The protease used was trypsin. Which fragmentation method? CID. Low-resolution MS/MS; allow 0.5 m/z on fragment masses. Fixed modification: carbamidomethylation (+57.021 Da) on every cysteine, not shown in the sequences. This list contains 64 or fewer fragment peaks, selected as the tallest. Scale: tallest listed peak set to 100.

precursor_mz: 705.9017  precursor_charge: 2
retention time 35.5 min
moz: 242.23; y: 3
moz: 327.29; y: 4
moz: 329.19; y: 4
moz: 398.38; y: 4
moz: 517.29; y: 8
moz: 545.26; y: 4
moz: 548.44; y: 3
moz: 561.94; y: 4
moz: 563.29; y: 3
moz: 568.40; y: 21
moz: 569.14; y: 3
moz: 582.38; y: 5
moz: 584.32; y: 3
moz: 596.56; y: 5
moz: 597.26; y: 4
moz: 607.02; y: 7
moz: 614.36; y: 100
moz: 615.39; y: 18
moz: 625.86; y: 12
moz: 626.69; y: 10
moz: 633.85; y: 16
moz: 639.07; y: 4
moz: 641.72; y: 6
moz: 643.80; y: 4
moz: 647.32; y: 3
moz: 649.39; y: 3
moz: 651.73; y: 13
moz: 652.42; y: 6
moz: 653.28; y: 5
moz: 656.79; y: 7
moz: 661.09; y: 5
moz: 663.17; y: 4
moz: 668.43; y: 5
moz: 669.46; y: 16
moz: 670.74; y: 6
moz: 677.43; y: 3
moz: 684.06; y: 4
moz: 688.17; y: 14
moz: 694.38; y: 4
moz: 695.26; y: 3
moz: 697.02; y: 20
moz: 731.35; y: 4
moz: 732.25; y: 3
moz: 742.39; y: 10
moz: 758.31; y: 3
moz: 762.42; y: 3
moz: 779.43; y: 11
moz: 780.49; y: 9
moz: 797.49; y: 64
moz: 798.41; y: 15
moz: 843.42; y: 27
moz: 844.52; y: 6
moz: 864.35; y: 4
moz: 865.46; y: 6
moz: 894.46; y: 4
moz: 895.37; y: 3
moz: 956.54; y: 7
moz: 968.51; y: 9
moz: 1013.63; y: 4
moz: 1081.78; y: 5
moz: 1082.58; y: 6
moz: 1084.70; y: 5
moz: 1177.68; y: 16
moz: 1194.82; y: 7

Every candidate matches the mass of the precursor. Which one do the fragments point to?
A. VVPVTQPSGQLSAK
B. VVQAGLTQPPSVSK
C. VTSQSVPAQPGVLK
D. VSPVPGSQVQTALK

B: VVQAGLTQPPSVSK. b and y ions matched in the spectrum: 3 for A, 16 for B, 3 for C and 1 for D.

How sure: confident
Fragment matches:
y_5	517.29
y_6	614.36
y_7	742.39
y_8	843.42
y_9	956.54
y_10	1013.63
y_11	1084.70
b_3	327.29
b_4	398.38
b_6	568.40
b_7	669.46
b_8	797.49
b_9	894.46
b_12	1177.68
y_6-NH3	597.26
b_7-NH3	652.42
b_8-H2O	779.43
parent-H2O^2+	697.02
y_6 isotope	615.39
b_8 isotope	798.41
y_8 isotope	844.52